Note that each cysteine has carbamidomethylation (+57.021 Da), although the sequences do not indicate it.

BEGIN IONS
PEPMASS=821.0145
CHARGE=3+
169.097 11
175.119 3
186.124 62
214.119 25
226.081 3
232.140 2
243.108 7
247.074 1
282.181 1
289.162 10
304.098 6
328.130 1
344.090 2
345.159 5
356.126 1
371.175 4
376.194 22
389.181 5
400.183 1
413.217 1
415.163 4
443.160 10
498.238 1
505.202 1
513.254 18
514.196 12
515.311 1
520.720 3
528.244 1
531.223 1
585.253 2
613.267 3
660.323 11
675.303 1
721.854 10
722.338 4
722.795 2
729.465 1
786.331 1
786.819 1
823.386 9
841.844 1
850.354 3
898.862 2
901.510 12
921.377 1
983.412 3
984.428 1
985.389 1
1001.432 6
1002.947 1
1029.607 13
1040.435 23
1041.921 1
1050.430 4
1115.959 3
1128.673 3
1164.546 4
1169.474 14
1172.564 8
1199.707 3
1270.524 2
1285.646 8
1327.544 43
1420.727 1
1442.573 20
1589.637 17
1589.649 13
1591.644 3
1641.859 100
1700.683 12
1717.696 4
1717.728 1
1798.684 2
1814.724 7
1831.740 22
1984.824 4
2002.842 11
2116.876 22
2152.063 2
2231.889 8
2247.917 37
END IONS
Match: NVMDGLNQFDGTEGCYFHSGGR
Confidence: 0.99
Mods: only the fixed ones
Precursor error: -0.3 ppm
Explained intensity: 62%
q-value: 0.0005
Protein's organism: Nematostella vectensis
Explained peaks:
m/z 175.119: y1
m/z 186.124: a2
m/z 214.119: b2
m/z 232.140: y2
m/z 243.108: internal NQ
m/z 247.074: internal MD
m/z 289.162: y3
m/z 304.098: internal MDG
m/z 328.130: b3-NH3
m/z 345.159: b3
m/z 376.194: y4
m/z 400.183: internal DGLN
m/z 413.217: internal GLNQ
m/z 443.160: b4-NH3
m/z 505.202: internal NQFD
m/z 513.254: y5
m/z 520.720: y9++
m/z 613.267: b6-NH3
m/z 660.323: y6
m/z 786.819: y14-NH3++
m/z 823.386: y7
m/z 850.354: y15-H2O++
m/z 983.412: y8
m/z 1001.432: y18++
m/z 1040.435: y9
m/z 1050.430: y19-NH3++
m/z 1115.959: y20-NH3++
m/z 1169.474: y10
m/z 1270.524: y11
m/z 1327.544: y12
m/z 1442.573: y13
m/z 1589.649: y14
m/z 1700.683: y15-NH3
m/z 1717.696: y15
m/z 1814.724: y16-NH3
m/z 1831.740: y16
m/z 1984.824: y18-NH3
m/z 2116.876: y19
m/z 2247.917: y20

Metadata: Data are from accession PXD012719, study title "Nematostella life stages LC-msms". The sample was sourced from Nematostella vectensis. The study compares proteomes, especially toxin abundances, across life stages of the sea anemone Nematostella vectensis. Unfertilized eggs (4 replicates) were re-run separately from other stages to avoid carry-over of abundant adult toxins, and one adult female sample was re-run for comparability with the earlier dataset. Cleaved with trypsin. Instrument for these spectra: Q Exactive. Note that fragments of known charge are reported as if singly charged.